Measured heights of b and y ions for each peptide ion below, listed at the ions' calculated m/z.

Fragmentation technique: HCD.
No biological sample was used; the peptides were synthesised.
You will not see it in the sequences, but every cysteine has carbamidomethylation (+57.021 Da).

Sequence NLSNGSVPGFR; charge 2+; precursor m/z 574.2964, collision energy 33
m=175.119 i=142 y1
m=228.134 i=286 b2
m=315.166 i=67 b3
m=379.209 i=22 y3
m=417.217 i=7 y8++
m=476.262 i=529 y4
m=486.231 i=15 b5
m=575.330 i=91 y5
m=662.362 i=98 y6
m=719.383 i=328 y7
m=833.426 i=391 y8
m=920.458 i=1000 y9

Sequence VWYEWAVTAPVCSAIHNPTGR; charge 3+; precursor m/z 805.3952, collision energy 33
m=175.119 i=51 y1
m=232.140 i=38 y2
m=286.155 i=624 b2
m=430.241 i=303 y4
m=449.218 i=96 b3
m=476.752 i=25 y9++
m=544.284 i=225 y5
m=556.767 i=146 y10++
m=578.261 i=88 b4
m=606.301 i=32 y11++
m=654.828 i=814 y12++
m=681.343 i=326 y6
m=690.346 i=264 y13++
m=740.870 i=193 y14++
m=764.340 i=31 b5
m=790.404 i=134 y15++
m=794.427 i=140 y7
m=825.923 i=174 y16++
m=835.377 i=64 b6
m=865.464 i=124 y8
m=918.962 i=53 y17++
m=952.496 i=209 y9
m=983.484 i=24 y18++
m=1112.527 i=337 y10
m=1211.595 i=103 y11
m=1308.648 i=1000 y12
m=1379.685 i=213 y13
m=1480.733 i=282 y14
m=1579.801 i=68 y15
m=1650.838 i=36 y16

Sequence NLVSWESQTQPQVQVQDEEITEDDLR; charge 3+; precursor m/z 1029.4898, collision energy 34
m=175.119 i=1000 y1
m=228.134 i=631 b2
m=288.203 i=721 y2
m=327.203 i=398 b3
m=403.230 i=154 y3
m=647.299 i=220 y5
m=861.431 i=263 y7
m=908.932 i=211 y15++
m=1021.487 i=513 y17++
m=1234.543 i=267 y10
m=1362.602 i=301 y11

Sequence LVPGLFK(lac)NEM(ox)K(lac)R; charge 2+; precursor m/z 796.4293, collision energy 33
m=175.119 i=626 y1
m=213.160 i=225 b2
m=375.235 i=64 y2
m=522.270 i=64 y3
m=556.774 i=69 y7++
m=651.313 i=83 y4
m=690.353 i=1000 y10++
m=765.356 i=400 y5
m=965.472 i=263 y6
m=1112.541 i=344 y7
m=1282.646 i=140 y9
m=1379.699 i=190 y10

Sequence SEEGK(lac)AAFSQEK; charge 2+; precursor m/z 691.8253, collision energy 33
m=147.113 i=104 y1
m=217.082 i=596 b2
m=276.155 i=117 y2
m=346.124 i=127 b3
m=390.698 i=12 y7++
m=403.146 i=33 b4
m=404.214 i=84 y3
m=490.756 i=42 y8++
m=491.246 i=460 y4
m=603.262 i=37 b5
m=638.314 i=407 y5
m=648.309 i=78 y11++
m=674.299 i=43 b6
m=709.352 i=618 y6
m=745.336 i=26 b7
m=780.389 i=1000 y7
m=979.437 i=9 b9
m=980.505 i=174 y8
m=1037.526 i=516 y9
m=1166.569 i=278 y10

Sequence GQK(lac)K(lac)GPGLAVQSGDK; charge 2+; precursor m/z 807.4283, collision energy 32
m=147.113 i=80 y1
m=186.087 i=196 b2
m=262.140 i=30 y2
m=319.161 i=112 y3
m=386.203 i=887 b3
m=399.211 i=7 b7++
m=406.193 i=225 y4
m=409.224 i=1 y8++
m=437.735 i=2 y9++
m=455.753 i=2 b8++
m=486.261 i=40 y10++
m=514.772 i=3 y11++
m=534.252 i=260 y5
m=586.320 i=120 b4
m=614.830 i=20 y12++
m=633.320 i=180 y6
m=643.341 i=71 b5
m=704.357 i=227 y7
m=714.888 i=115 y13++
m=734.376 i=5 b14++
m=740.394 i=2 b6
m=797.415 i=6 b7
m=817.441 i=64 y8
m=874.463 i=70 y9
m=910.499 i=35 b8
m=971.516 i=493 y10
m=981.536 i=6 b9
m=1028.537 i=1000 y11
m=1080.605 i=24 b10
m=1208.663 i=15 b11
m=1228.653 i=309 y12
m=1295.695 i=1 b12
m=1428.769 i=86 y13

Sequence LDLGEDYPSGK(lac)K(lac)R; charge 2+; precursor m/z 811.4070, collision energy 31
m=175.119 i=183 y1
m=229.118 i=226 b2
m=342.202 i=61 b3
m=375.235 i=86 y2
m=399.224 i=36 b4
m=408.732 i=103 y6++
m=490.264 i=24 y7++
m=528.266 i=28 b5
m=575.351 i=5 y3
m=632.373 i=126 y4
m=640.810 i=12 y10++
m=643.293 i=25 b6
m=697.352 i=50 y11++
m=719.405 i=107 y5
m=724.351 i=19 b12++
m=806.357 i=29 b7
m=816.457 i=1000 y6
m=903.409 i=5 b8
m=979.521 i=281 y7
m=990.441 i=4 b9
m=1094.548 i=236 y8
m=1223.590 i=73 y9
m=1280.612 i=183 y10
m=1393.696 i=29 y11

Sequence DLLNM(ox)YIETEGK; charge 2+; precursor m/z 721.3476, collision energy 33
m=147.113 i=124 y1
m=204.134 i=424 y2
m=229.118 i=1000 b2
m=333.177 i=150 y3
m=342.202 i=140 b3
m=434.225 i=489 y4
m=456.245 i=59 b4
m=493.729 i=31 y8++
m=550.750 i=30 y9++
m=563.267 i=573 y5
m=603.281 i=85 b5
m=607.292 i=15 y10++
m=676.351 i=471 y6
m=766.344 i=25 b6
m=839.415 i=576 y7
m=986.450 i=179 y8
m=1100.493 i=323 y9
m=1213.577 i=89 y10

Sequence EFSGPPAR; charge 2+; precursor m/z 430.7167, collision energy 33
m=175.119 i=487 y1
m=220.634 i=410 y4++
m=246.156 i=77 y2
m=249.145 i=20 y5++
m=277.118 i=38 b2
m=343.209 i=525 y3
m=440.262 i=604 y4
m=497.283 i=531 y5
m=584.315 i=1000 y6
m=731.383 i=25 y7

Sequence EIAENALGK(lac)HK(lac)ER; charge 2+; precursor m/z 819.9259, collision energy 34
m=175.119 i=151 y1
m=243.134 i=197 b2
m=304.162 i=97 y2
m=314.171 i=88 b3
m=443.214 i=33 b4
m=449.741 i=56 y6++
m=504.278 i=207 y3
m=506.283 i=50 y7++
m=541.801 i=64 y8++
m=557.257 i=24 b5
m=598.823 i=97 y9++
m=628.294 i=88 b6
m=641.337 i=439 y4
m=663.344 i=84 y10++
m=698.863 i=211 y11++
m=755.405 i=64 y12++
m=841.453 i=185 y5
m=898.474 i=1000 y6
m=1011.558 i=593 y7
m=1082.595 i=345 y8
m=1135.574 i=41 b10
m=1196.638 i=429 y9
m=1325.681 i=235 y10
m=1396.718 i=301 y11
m=1464.733 i=18 b12

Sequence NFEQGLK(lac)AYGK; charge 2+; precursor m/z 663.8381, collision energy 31
m=147.113 i=318 y1
m=204.134 i=756 y2
m=367.198 i=658 y3
m=391.161 i=800 b3
m=404.732 i=61 y7++
m=468.761 i=36 y8++
m=576.241 i=31 b5
m=638.351 i=632 y5
m=751.435 i=285 y6
m=808.456 i=1000 y7
m=936.515 i=455 y8
m=1065.557 i=952 y9

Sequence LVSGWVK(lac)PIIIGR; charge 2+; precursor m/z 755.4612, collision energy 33
m=175.119 i=87 y1
m=213.160 i=156 b2
m=232.140 i=108 y2
m=300.192 i=83 b3
m=345.224 i=112 y3
m=357.213 i=32 b4
m=434.784 i=43 y7++
m=458.309 i=56 y4
m=543.293 i=85 b5
m=571.393 i=41 y5
m=577.358 i=21 y9++
m=642.361 i=43 b6
m=668.445 i=1000 y6
m=868.561 i=693 y7
m=967.630 i=623 y8
m=1153.709 i=117 y9
m=1210.731 i=185 y10
m=1297.763 i=557 y11